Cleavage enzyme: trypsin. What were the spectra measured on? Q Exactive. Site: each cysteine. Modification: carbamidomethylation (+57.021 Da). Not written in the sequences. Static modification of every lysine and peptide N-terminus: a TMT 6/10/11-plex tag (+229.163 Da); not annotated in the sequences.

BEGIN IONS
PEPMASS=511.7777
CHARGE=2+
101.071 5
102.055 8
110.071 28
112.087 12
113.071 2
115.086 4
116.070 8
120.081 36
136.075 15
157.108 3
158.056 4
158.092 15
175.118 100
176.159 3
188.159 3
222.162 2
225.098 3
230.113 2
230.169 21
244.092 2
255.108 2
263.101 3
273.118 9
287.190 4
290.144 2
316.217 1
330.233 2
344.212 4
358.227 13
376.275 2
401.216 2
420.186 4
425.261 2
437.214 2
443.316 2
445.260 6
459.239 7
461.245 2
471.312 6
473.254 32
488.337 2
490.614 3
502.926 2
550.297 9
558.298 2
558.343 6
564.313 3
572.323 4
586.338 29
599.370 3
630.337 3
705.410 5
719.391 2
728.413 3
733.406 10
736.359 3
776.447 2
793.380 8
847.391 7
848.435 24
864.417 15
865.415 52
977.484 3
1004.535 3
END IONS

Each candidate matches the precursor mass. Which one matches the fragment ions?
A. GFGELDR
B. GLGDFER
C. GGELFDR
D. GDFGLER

Option: C; peptide: GGELFDR.

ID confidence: near certain, 99%
Peak assignments: y1 at 175.118, y2 at 290.144, y3 at 437.214, y4 at 550.297, y6 at 736.359, b1 at 287.190, b2 at 344.212, b3 at 473.254, b4 at 586.338, b5 at 733.406, b6 at 848.435, y1-H2O at 157.108, y1-NH3 at 158.092, y2-NH3 at 273.118, y3-NH3 at 420.186, a2 at 316.217, a3 at 445.260, a4 at 558.343, a5 at 705.410, internal-FD at 263.101, E immonium at 102.055, R-NH3 immonium at 112.087, F immonium at 120.081, tag ion at 230.169